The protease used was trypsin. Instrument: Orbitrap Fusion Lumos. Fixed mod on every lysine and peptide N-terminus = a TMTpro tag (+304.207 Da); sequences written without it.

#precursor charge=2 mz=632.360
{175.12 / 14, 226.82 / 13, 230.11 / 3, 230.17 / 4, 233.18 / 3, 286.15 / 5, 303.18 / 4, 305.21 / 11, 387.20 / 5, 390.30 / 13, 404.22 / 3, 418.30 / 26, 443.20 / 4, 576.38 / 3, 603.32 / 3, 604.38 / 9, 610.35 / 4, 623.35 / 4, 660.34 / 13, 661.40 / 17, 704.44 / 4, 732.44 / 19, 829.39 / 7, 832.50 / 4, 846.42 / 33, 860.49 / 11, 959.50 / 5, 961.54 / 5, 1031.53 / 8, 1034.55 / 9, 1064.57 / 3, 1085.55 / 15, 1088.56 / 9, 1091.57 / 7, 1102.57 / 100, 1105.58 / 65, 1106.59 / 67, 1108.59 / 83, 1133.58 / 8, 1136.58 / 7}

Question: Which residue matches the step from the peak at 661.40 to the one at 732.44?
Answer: The match is alanine (A): gap 71.04, residue mass 71.04.

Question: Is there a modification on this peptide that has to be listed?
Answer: Negative.

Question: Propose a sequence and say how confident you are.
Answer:
1. LWGAQTQR (0.99)

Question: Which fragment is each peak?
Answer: 846.42 y7 | 418.30 b1 | 732.44 b4 | 661.40 b3 | 175.12 y1 | 390.30 a1 | 660.34 y6 | 860.49 b5 | 305.21 whole tag | 604.38 b2 | 829.39 y7-17 | 387.20 y3-17 | 961.54 b6 | 286.15 y2-17 | 704.44 a4 | 443.20 internal-WGAQ | 623.35 parent-18^2 | 303.18 y2 | 832.50 a5 | 603.32 y5 | 576.38 a2 | 404.22 y3

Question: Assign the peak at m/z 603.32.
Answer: It is y5 at m/z 603.32: the last 5 residues (AQTQR), charge 1+.

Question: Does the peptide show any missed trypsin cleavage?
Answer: No site was missed.

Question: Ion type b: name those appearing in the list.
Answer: b1, b2, b3, b4, b5 and b6.